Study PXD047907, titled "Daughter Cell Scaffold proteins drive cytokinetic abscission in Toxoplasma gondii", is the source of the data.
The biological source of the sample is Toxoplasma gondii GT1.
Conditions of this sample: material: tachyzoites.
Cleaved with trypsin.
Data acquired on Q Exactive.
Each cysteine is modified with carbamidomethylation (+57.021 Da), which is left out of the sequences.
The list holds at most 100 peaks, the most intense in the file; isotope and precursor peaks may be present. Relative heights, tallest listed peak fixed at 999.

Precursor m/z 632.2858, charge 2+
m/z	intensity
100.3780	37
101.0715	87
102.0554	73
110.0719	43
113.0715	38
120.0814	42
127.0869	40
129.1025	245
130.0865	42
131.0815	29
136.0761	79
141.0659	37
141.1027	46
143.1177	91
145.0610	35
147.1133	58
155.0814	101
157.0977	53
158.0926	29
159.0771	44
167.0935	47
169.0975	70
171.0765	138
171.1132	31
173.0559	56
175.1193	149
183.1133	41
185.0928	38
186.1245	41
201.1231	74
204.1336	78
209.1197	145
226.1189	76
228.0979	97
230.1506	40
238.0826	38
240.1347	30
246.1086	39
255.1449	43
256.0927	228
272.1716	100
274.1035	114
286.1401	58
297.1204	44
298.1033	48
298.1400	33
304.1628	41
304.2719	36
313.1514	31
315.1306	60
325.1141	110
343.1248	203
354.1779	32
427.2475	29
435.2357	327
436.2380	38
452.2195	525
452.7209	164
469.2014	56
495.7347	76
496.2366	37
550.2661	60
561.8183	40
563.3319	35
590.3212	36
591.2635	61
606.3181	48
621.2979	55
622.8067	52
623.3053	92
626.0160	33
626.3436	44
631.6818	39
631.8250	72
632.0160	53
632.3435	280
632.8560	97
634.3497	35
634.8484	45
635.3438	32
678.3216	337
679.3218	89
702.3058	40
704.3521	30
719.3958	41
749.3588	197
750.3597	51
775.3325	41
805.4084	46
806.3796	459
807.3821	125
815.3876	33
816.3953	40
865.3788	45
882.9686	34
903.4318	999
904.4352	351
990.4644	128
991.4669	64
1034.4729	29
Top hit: DGTSPGAGADYPR
Confidence: 0.99
Other candidates: none
Modifications: none | Calculated monoisotopic mass: 1262.5527 Da | Mass error: +3.4 ppm | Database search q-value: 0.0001 | Neutral mass: 1262.557 Da | Order taken from the database: D1-G2
Assignments: 127.09: internal PG-28 | 131.08: internal GT-28 | 136.08: Y immonium | 141.07: internal GT-18 | 145.06: a2 | 155.08: internal PG | 157.10: internal SP-28 | 158.09: y1-17 | 159.08: internal GT | 173.06: b2 | 175.12: y1 | 185.09: internal SP | 226.12: internal PGA | 246.11: a3 | 255.14: y2-17 | 256.09: b3-18 | 272.17: y2 | 274.10: b3 | 286.14: internal TSP | 313.15: internal SPGA | 315.13: internal AGAD | 343.12: b4-18 | 354.18: internal PGAGA | 435.24: y3 | 436.24: y3 isotope | 452.22: y9^2+ | 452.72: y9^2+ isotope | 469.20: internal PGAGAD | 495.73: y10^2+ | 496.24: y10^2+ isotope | 550.27: y4 | 621.30: y5 | 678.32: y6 | 679.32: y6 isotope | 749.36: y7 | 750.36: y7 isotope | 806.38: y8 | 807.38: y8 isotope | 903.43: y9 | 904.44: y9 isotope | 990.46: y10 | 991.47: y10 isotope